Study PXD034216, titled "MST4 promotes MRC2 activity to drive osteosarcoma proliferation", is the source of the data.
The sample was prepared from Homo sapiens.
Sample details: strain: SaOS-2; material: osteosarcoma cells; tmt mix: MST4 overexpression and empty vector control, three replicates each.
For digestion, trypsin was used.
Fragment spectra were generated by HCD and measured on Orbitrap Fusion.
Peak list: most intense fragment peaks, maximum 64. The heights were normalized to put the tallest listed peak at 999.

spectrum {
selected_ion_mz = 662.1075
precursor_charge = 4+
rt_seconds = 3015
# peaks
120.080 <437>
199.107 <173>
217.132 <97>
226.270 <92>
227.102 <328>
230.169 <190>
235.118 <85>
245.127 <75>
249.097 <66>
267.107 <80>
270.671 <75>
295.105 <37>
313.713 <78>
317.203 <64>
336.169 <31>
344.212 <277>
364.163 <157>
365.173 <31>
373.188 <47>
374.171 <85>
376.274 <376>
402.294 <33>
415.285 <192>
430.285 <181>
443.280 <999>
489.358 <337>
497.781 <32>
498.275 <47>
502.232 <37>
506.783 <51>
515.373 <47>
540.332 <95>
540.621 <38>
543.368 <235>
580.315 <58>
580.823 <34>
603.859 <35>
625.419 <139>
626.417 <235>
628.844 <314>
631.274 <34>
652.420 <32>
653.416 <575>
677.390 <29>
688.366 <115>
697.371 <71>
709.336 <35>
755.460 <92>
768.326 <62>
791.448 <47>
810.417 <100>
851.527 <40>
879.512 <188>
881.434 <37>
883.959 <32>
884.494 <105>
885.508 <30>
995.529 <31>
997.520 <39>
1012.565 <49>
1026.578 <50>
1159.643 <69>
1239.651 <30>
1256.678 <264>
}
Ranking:
  [TMT6plex]-NVPLPEFPEHPFQEEHLK[TMT6plex] - 0.99
PTMs: a TMT 6/10/11-plex tag on the N-terminus and a TMT 6/10/11-plex tag on K18
Mass error: -1.7 ppm
Intensity explained: 84%
Bonds covered: 15 of 17
Protein's organism: Homo sapiens
Residues the ladder does not order: P5-E6, P8-E9
Ions assigned:
y1 +K[TMT6plex] 376.274
y2 +L 489.358
y3 +H 626.417
y3++ 313.713
y4 +E 755.460
y5 +E 884.494
y6 +Q 1012.565
y6++ 506.783
y7++ +F 580.315
y8 +P 1256.678
y8++ 628.844
y9++ +H 697.371
y11++ +PE 810.417
y11+++ 540.621
y12++ +F 883.959
b1 +[TMT6plex]-N 344.212
b2 +V 443.280
b3 +P 540.332
b4 +L 653.416
b6 +PE 879.512
b7 +F 1026.578
y6-NH3 995.529
y6-H2O++ 497.781
y6-NH3++ 498.275
y8-NH3 1239.651
y9-H2O++ 688.366
a2 415.285
a4 625.419
PE-CO internal 199.107
FP-CO internal 217.132
PE internal 227.102
HP internal 235.118
FP internal 245.127
EH-H2O internal 249.097
EH internal 267.107
PEH internal 364.163
PFQ internal 373.188
PEF internal 374.171
PFQEE internal 631.274
PFQEEH internal 768.326
imm F 120.080
cleaved tag 230.169